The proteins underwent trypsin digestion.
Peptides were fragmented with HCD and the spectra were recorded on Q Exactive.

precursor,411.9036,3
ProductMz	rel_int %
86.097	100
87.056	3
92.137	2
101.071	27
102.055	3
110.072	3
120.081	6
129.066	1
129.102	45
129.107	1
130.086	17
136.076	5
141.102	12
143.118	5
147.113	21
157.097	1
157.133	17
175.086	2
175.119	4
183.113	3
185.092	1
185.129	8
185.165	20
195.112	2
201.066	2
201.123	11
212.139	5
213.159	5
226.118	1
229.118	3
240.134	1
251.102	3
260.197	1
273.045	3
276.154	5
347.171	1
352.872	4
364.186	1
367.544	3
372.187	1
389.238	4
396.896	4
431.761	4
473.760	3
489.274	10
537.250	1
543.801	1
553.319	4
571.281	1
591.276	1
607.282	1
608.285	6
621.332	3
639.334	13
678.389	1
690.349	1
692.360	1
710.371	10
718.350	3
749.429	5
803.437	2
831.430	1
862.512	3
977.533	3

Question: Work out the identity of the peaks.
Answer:
y1 147.113
y2 260.197
y5 678.389
y6 749.429
y7 862.512
y7++ 431.761
y8 977.533
y8++ 489.274
y9++ 553.319
b1 129.066
b3 372.187
y1-H2O 129.102
y1-NH3 130.086
b2-NH3 240.134
b2-H2O++ 120.081
a1 101.071
int LA-CO 157.133
int LA 185.129
int DL-CO 201.123
int DL 229.118
immonium L/I 86.097

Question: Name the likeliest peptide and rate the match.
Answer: [Carbamidomethyl]-AKDLADRFIK
P(correct): 85%
Could also be: another sequence or form (15%)

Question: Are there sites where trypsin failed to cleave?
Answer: The sequence shows 2: after K2 and R7.

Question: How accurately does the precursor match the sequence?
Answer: Compared with the calculated m/z (411.9032), the error amounts to +1.0 ppm.

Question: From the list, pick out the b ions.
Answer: b1 and b3.